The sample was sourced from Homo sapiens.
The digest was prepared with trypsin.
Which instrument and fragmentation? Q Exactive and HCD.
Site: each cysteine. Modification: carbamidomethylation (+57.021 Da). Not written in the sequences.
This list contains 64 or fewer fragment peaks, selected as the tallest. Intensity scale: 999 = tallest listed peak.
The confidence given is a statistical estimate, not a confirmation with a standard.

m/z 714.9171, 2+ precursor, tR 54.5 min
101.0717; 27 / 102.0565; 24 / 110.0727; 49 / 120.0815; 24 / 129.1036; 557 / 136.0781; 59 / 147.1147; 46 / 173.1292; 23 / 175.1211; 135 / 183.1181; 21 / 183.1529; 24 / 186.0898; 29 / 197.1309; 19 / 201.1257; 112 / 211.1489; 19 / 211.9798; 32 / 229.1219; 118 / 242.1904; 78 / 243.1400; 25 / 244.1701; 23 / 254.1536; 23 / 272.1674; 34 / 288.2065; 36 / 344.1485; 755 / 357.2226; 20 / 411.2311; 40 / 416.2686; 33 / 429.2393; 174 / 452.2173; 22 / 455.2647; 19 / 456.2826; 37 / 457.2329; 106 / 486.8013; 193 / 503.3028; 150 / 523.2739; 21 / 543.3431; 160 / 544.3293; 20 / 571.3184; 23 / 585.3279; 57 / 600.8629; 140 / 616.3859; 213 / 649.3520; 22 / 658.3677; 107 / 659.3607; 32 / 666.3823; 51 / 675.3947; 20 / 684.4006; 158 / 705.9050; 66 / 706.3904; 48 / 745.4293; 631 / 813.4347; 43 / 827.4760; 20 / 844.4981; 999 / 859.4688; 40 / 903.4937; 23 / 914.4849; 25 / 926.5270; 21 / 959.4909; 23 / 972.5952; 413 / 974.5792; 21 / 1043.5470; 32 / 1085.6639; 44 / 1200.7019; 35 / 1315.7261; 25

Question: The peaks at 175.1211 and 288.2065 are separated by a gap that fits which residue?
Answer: gap=113.0854; residue=leucine or isoleucine (L/I); residue mass=113.0841

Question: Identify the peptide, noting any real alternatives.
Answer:
1. LDDLKVELSQLR: 99%

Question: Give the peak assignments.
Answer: {"101.0717": "Imm-Q", "102.0565": "Imm-E", "175.1211": "y1", "201.1257": "a2", "229.1219": "b2", "242.1904": "internal LK", "288.2065": "y2", "344.1485": "b3", "416.2686": "y3", "429.2393": "a4", "457.2329": "b4", "486.8013": "y8^2", "503.3028": "y4", "543.3431": "y9^2", "571.3184": "b10^2", "585.3279": "b5", "600.8629": "y10^2", "616.3859": "y5", "649.3520": "y11-H2O^2", "658.3677": "y11^2", "666.3823": "b6-H2O", "684.4006": "b6", "705.9050": "p-H2O^2", "706.3904": "p-NH3^2", "745.4293": "y6", "813.4347": "b7", "827.4760": "y7-NH3", "844.4981": "y7", "926.5270": "b8", "972.5952": "y8", "1085.6639": "y9", "1200.7019": "y10", "1315.7261": "y11"}

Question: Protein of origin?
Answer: Large ribosomal subunit protein uL29 (RPL35, P42766), residues 21 to 32.

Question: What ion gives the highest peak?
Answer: m/z 844.4981 is identified as y7, representing the last 7 residues (VELSQLR), charge 1+.

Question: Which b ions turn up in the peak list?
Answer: b2, b3, b4, b5, b6, b7, b8 and b10.